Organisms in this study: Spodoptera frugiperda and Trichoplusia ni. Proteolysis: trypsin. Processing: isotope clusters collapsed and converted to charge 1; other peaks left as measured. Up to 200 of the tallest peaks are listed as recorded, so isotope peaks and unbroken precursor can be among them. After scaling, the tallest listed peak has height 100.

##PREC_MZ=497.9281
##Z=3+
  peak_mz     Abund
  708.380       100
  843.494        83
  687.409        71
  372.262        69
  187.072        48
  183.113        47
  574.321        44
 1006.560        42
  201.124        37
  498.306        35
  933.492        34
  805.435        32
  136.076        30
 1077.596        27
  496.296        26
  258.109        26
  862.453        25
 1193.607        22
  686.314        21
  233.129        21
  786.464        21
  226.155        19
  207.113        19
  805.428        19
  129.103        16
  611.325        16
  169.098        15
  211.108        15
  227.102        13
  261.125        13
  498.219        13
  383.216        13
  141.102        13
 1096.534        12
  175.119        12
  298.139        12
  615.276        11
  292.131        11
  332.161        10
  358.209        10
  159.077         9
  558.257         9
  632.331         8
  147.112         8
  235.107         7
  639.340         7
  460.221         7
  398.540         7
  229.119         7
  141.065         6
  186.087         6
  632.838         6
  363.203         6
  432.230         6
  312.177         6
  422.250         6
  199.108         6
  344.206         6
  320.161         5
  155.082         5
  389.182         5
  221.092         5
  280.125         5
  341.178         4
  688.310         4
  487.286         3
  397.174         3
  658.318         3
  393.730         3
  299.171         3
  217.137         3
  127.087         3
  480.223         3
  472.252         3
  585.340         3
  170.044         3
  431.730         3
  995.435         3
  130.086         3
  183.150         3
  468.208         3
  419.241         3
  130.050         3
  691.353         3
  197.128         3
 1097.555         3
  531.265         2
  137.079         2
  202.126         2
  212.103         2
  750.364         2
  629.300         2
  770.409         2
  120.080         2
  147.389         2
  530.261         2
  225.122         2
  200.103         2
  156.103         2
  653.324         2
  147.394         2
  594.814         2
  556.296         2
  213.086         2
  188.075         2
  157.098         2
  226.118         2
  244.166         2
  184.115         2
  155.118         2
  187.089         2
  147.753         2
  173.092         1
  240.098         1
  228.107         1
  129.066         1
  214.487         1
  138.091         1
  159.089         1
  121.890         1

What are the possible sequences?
{"EVGEAYGVLSDPKK": "99%"}

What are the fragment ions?
129.103 -> y1-H2O, 130.086 -> y1-NH3, 136.076 -> Y immonium, 137.079 -> Y immonium M+1, 147.112 -> y1, 201.124 -> a2, 202.126 -> a2 M+1, 211.108 -> b2-H2O, 229.119 -> b2, 240.098 -> int. GEA-H2O, 258.109 -> int. GEA, 292.131 -> int. AYG, 320.161 -> int. YGV, 344.206 -> y6^2, 372.262 -> y3, 397.174 -> b4-H2O, 422.250 -> y8^2, 468.208 -> b5-H2O, 487.286 -> y4, 574.321 -> y5, 594.814 -> y11-H2O^2, 632.331 -> y12^2, 632.838 -> y12^2 M+1, 687.409 -> y6, 786.464 -> y7, 843.494 -> y8, 1006.560 -> y9, 1077.596 -> y10

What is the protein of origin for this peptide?
DnaJ homolog subfamily C member 7 (SFRICE000738.2, A0A2H1WDK6, Spodoptera frugiperda), residues 426 to 439; the same sequence is also encoded elsewhere (other genes: 1).